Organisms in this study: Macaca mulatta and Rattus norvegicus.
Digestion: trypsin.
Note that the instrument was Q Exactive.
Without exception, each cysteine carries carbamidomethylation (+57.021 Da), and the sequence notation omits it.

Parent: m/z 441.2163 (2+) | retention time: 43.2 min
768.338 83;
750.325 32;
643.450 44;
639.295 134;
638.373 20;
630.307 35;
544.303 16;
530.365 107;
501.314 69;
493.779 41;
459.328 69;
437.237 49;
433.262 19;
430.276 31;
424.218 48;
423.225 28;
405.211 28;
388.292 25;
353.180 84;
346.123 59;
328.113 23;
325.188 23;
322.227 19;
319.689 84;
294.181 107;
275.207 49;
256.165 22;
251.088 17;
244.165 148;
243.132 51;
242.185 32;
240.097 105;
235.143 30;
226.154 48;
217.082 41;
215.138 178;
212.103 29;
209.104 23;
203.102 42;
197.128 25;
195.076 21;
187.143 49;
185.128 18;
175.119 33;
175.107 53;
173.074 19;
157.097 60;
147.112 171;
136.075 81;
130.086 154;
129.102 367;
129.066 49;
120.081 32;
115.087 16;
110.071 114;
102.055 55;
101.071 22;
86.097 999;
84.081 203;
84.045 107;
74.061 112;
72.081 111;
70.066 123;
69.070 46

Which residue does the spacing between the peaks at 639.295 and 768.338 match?
The residue matching the gap of 129.043 is glutamate (E), residue mass 129.043.

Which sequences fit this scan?
IESEEFK
Match confidence: very strong

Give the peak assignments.
- y1, 147.112
- y2, 294.181
- y3, 423.225
- y5, 639.295
- y6, 768.338
- b2, 243.132
- y1-H2O, 129.102
- y1-NH3, 130.086
- y3-H2O, 405.211
- y6-H2O, 750.325
- a2, 215.138
- ESE-H2O internal, 328.113
- ESE internal, 346.123
- immonium E-H2O, 84.045
- immonium K-NH3, 84.081
- immonium L/I, 86.097
- immonium E, 102.055
- immonium F, 120.081

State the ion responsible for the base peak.
m/z 86.097 represents immonium L/I, namely the immonium ion of leucine or isoleucine.